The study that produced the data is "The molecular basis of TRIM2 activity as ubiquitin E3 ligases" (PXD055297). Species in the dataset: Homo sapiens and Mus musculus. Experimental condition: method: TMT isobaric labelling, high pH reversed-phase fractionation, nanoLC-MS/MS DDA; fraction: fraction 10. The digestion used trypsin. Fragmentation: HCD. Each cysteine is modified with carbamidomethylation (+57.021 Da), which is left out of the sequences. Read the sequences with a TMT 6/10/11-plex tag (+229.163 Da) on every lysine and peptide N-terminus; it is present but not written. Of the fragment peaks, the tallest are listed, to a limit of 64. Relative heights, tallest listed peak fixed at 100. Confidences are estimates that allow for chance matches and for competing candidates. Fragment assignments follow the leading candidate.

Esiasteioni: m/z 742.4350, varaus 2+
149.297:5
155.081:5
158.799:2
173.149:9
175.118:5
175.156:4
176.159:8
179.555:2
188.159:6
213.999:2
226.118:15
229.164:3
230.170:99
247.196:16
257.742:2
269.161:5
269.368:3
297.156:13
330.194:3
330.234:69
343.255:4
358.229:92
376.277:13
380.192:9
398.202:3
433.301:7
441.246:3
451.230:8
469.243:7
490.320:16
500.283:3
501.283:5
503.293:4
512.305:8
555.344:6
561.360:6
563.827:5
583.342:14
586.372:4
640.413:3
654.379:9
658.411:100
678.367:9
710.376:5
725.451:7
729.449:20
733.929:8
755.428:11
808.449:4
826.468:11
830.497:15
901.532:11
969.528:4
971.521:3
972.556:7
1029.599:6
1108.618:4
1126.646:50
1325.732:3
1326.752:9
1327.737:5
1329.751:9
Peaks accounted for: 376.277 y1, 433.301 y2, 490.320 y3, 561.360 y4, 658.411 y5, 729.449 y6, 830.497 y7, 901.532 y8, 1029.599 y10, 1126.646 y11, 563.827 y11²⁺, 358.229 b1, 512.305 b3, 583.342 b4, 654.379 b5, 755.428 b6, 826.468 b7, 808.449 b7-H2O, 330.234 a1, 555.344 a4, 733.929 parent-NH3²⁺, 155.081 int PG, 226.118 int PGA, 297.156 int PGAA, 398.202 int PGAAT, 469.243 int PGAATA, 230.170 intact tag
Peptide: QPGAATAPAGGK
Estimated confidence: 99%
Modified residues: only the fixed ones
Chemical formula: C59[13C]8H112N16[15N]2O19
Theoretical neutral mass: 1482.8560 Da
Precursor error: -0.4 ppm
Intensity explained: 77%
Backbone bonds with an ion: 11 of 11
Protein: SWI/SNF-related matrix-associated actin-dependent regulator of chromatin subfamily E member 1-related (Hmg20b, Q9Z104)
Protein positions: 7-18
Species: Mus musculus
Residues the ladder does not order: none